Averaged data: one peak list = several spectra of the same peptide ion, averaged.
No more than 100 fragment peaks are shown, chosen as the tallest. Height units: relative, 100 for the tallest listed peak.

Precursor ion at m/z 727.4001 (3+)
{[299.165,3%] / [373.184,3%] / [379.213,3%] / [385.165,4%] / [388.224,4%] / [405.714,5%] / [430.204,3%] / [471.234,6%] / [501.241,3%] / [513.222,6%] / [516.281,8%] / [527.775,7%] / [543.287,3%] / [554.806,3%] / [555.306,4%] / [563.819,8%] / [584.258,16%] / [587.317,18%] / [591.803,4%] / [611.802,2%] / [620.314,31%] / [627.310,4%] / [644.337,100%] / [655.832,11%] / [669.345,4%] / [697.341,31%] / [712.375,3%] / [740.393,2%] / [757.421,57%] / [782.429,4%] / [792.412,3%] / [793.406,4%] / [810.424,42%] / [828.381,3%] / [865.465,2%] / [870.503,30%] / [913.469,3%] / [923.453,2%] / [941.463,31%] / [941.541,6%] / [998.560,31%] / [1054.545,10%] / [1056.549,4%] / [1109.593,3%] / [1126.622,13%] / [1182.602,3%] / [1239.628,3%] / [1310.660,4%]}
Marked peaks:
- 388.224: y(3) +NVR
- 516.281: y(4) +Q
- 587.317: y(5) +A
- 644.337: y(6) +G
- 757.421: y(7) +I
- 379.213: y(7)++
- 870.503: y(8) +L
- 941.541: y(9) +A
- 998.560: y(10) +G
- 1126.622: y(11) +Q
- 385.165: b(4)
- 513.222: b(5) +Q
- 584.258: b(6) +A
- 697.341: b(7) +L
- 810.424: b(8) +L
- 941.463: b(9) +M
- 1054.545: b(10) +L
- 1182.602: b(11) +Q
- 1239.628: b(12) +G
- 1310.660: b(13) +A
- 627.310: y(6)-NH3
- 740.393: y(7)-NH3
- 1109.593: y(11)-NH3
- 792.412: b(8)-H2O
- 923.453: b(9)-H2O
- 669.345: a(7)
- 782.429: a(8)
- 913.469: a(9)
- 299.165: int(LQG)
- 373.184: int(MLQ)
- 430.204: int(MLQG)
Putative IDs:
1. PSAEQALLMLQGALIGAQNVR (0.99)
Theoretical neutral mass: 2179.1783 Da
Matched intensity: 81%
Bonds covered: 15 of 20
Residues the ladder does not order: P1-E4, N19-R21

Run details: The specimen is from Zea mays. The method of fragmentation was CID.